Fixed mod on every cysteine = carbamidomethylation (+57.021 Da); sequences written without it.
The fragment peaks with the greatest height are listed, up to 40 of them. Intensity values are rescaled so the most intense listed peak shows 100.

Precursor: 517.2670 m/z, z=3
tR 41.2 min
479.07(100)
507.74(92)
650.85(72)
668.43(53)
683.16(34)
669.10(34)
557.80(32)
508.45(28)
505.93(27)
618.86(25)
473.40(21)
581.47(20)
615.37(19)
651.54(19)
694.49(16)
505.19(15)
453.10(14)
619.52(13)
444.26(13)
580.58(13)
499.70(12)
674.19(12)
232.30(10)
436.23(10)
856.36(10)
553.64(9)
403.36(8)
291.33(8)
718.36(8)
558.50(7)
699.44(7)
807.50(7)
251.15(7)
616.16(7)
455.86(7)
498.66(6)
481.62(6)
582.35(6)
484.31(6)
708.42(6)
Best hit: DK(+6)ADFCIIHYAGK(+6)
Confidence: secure, 99%
PTMs: a heavy SILAC label on K2 and a heavy SILAC label on K13
Formula: C57[13C]12H104N18O20S
Theoretical neutral mass: 1548.7798 Da
Error: -0.4 ppm
Bond coverage: 10 of 12
Precursor neutral mass: 1548.779 Da
Order not shown by the fragments: Y10-G12
Ions assigned:
479.07(100) "y12+++"
507.74(92) "none"
650.85(72) "y11++"
668.43(53) "none"
683.16(34) "none"
669.10(34) "none"
557.80(32) "y9++"
508.45(28) "none"
505.93(27) "none"
618.86(25) "none"
473.40(21) "none"
581.47(20) "y5"
615.37(19) "y10++"
651.54(19) "none"
694.49(16) "y6"
505.19(15) "none"
453.10(14) "none"
619.52(13) "none"
444.26(13) "y4"
580.58(13) "none"
499.70(12) "none"
674.19(12) "none"
232.30(10) "y6+++ or b2-H2O"
436.23(10) "b4"
856.36(10) "b7"
553.64(9) "b9++"
403.36(8) "none"
291.33(8) "y5++"
718.36(8) "y12++"
558.50(7) "none"
699.44(7) "b12++"
807.50(7) "y7"
251.15(7) "none"
616.16(7) "none"
455.86(7) "none"
498.66(6) "none"
481.62(6) "none"
582.35(6) "y5 13C"
484.31(6) "y8++"
708.42(6) "none"

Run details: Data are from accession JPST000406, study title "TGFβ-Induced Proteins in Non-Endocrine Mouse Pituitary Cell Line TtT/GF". The sample was taken from Mus musculus. Experimental condition: strain: TtT/GF; material: cultured cells; silac mix: vehicle (light) and SB431542 TGFβ receptor I inhibitor (heavy); fraction: fraction 21. Digestion was done with trypsin. Instrument used: LTQ Orbitrap. Fragment tolerance: 0.5 m/z.